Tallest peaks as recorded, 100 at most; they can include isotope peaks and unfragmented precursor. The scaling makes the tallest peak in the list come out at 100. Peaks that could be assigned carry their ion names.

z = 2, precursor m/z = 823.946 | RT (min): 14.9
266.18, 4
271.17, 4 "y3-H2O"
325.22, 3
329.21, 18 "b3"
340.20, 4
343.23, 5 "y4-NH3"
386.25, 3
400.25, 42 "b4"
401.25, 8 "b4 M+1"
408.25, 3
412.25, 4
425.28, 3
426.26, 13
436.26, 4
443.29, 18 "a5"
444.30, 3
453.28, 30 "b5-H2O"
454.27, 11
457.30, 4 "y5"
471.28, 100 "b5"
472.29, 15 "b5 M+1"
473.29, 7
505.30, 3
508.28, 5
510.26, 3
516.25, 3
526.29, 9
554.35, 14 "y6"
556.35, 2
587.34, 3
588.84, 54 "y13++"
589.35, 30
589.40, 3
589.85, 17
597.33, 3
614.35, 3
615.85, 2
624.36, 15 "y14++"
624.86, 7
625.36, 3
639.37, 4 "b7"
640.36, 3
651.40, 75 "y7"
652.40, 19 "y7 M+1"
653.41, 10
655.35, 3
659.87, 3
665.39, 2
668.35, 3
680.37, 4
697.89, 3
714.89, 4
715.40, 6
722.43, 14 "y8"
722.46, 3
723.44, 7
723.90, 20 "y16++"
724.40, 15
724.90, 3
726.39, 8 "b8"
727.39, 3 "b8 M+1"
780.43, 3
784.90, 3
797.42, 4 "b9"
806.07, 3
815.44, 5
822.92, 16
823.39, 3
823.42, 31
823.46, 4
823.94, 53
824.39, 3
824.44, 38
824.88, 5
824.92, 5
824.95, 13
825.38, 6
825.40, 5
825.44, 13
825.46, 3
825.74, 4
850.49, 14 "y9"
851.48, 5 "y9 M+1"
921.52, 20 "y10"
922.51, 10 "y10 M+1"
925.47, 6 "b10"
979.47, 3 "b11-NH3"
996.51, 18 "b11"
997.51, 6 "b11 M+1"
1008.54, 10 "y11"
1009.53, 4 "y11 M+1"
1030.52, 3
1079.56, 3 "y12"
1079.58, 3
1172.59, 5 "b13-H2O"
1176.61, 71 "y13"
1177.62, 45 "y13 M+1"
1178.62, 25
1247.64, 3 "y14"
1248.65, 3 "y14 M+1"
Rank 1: SIQAAPASAQAPPPAAAK, almost certain, 99%
Mods: none | Calculated monoisotopic mass: 1645.8788 Da | Protein match: Heat shock protein beta-6 (HSPB6, O14558) | Position in protein: 143-160 | Taxon: Homo sapiens | Neutral mass: 1645.877 Da | Order not shown by the fragments: S1-I2, P14-K18

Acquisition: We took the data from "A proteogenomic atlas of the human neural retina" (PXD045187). Biological source: Homo sapiens. Recorded for this sample: material: neural retina; clinical group: healthy (no visual impairment). Protein cleavage by chymotrypsin. Measured on timsTOF Pro 2. MS2 resolution: low (0.5 m/z tolerance).